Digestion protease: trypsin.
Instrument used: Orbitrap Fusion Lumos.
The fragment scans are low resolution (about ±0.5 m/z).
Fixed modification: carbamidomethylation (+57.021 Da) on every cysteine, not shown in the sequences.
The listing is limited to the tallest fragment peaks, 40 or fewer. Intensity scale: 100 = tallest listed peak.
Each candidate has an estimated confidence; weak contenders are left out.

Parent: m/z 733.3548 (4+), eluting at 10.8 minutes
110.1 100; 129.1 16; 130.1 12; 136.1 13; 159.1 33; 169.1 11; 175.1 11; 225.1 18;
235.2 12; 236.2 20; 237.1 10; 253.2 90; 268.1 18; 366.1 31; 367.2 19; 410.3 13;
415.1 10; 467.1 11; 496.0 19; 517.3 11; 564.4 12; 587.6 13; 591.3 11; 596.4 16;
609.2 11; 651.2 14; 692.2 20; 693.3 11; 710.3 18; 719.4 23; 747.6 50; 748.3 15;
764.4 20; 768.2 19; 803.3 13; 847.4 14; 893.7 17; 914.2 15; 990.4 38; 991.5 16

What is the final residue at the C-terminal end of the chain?
Arginine, symbol R.

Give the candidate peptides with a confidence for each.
{"DHLTAATHWASMDPAVVHPELNGAAYR": "high"}

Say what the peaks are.
y1 +R 175.1, y6 651.2, y7 +L 764.4, y9 +PE 990.4, y9²⁺ 496.0, y10²⁺ +H 564.4, y14²⁺ 747.6, y17²⁺ +SMD 914.2, b2 +DH 253.2, b3 +L 366.1, b4 +T 467.1, b6 +AA 609.2, b7 +T 710.3, b8 +H 847.4, b9²⁺ +W 517.3, b11²⁺ +AS 596.4, b13²⁺ +MD 719.4, b14²⁺ +P 768.2, b15²⁺ +A 803.3, b6-H2O 591.3, b7-H2O 692.2, a2 225.1, imm(H) 110.1, imm(Y) 136.1, imm(W) 159.1, b7-H2O 13C 693.3, y9 13C 991.5

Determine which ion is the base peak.
The annotation at m/z 110.1 is imm(H), which stands for the immonium ion of histidine.

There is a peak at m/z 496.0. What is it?
m/z 496.0: y9²⁺, the last 9 residues (PELNGAAYR), charge 2+.

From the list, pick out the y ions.
y1, y6, y7, y9, y10, y14 and y17.

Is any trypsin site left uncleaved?
None present.